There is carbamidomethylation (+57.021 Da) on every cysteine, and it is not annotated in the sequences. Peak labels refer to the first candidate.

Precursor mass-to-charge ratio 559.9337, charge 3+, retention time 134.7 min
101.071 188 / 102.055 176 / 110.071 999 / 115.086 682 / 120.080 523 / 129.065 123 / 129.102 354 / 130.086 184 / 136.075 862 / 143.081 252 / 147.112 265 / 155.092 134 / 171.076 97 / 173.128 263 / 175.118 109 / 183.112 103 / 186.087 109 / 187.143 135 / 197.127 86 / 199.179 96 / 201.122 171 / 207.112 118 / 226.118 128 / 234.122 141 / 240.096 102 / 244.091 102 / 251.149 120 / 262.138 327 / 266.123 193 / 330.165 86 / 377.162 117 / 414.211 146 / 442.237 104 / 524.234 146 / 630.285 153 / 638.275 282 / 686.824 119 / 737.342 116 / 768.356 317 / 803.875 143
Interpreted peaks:
  110.071 immonium H
  136.075 immonium Y
  115.086 a2
  120.080 immonium F
  129.102 y1-H2O
  262.138 y2
  768.356 y12²⁺
  638.275 y5
  147.112 y1
  143.081 b2
  266.123 int HQ
  101.071 immonium Q
  130.086 y1-NH3
  102.055 immonium E
  630.285 y10²⁺
  524.234 y4
  414.211 int YLH
  803.875 y13²⁺
  251.149 int LH
  686.824 y11²⁺
  377.162 y3
  737.342 y6
Plausible peptides: {"AAYLHQEQVNFDDK": 0.99}
Modifications: none | Calculated mass: 1676.7794 Da | Intensity explained: 75% | Bonds covered: 10 of 13 | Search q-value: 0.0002 | Protein match: Bm3368, isoform a (Bm3368, A0A0J9XWM0) | Location: 801-814 | Residues whose order the peaks leave open: H5-Q8

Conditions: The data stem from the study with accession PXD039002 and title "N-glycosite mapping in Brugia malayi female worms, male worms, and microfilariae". Species sampled: Brugia malayi. Sample conditions: material: whole worms; time: adult male; treatment: PNGase F deglycosylation in 18O water; extract: total tryptic peptides (no enrichment). The protease used was trypsin. The peptides were measured on Q Exactive.